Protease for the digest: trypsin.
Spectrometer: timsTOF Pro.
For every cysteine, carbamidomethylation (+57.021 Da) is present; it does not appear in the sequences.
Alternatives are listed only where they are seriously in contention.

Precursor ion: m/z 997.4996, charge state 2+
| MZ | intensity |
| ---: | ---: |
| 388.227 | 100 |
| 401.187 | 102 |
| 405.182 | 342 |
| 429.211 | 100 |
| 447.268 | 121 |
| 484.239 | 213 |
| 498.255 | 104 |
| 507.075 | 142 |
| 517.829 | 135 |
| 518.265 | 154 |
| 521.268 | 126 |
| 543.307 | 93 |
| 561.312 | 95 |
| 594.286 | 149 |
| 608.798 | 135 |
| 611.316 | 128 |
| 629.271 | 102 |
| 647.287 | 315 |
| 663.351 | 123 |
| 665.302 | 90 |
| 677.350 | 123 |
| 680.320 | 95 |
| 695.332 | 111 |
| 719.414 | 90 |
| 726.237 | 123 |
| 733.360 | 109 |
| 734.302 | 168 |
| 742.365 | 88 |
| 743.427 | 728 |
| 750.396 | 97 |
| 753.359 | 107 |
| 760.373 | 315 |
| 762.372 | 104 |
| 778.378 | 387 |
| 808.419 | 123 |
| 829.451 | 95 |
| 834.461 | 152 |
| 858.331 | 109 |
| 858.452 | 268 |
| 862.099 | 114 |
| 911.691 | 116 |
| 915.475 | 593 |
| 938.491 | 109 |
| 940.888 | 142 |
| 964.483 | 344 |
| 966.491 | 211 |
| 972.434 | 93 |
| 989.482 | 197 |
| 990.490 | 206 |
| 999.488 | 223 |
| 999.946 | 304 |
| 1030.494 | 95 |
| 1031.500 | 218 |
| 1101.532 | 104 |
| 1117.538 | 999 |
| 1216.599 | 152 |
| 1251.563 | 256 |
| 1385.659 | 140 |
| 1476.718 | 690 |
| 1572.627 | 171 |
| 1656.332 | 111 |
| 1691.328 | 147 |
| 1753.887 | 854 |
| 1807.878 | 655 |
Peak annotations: 743.43 is y7, 858.45 is y8, 915.48 is y9, 1030.49 is y10, 1117.54 is y11, 1216.60 is y12, 608.80 is y12(2+), 1476.72 is y14, 1807.88 is y17, 405.18 is b4, 518.27 is b5, 665.30 is b6, 778.38 is b7, 964.48 is b9, 1251.56 is b12, 647.29 is b6-18, 760.37 is b7-18, 1385.66 is b14-64, 484.24 is int(PTVGE)
Putative peptide: SVSMIM[+15.9949]LVSDGDPTVGEIK
Posterior probability: 0.99
PTMs: oxidation on M6; Chemical formula: C84H144N20O31S2; Explained intensity: 51%; Bond coverage: 10 of 18; Residues the ladder does not order: S1-V2, S3-M4, P13-K19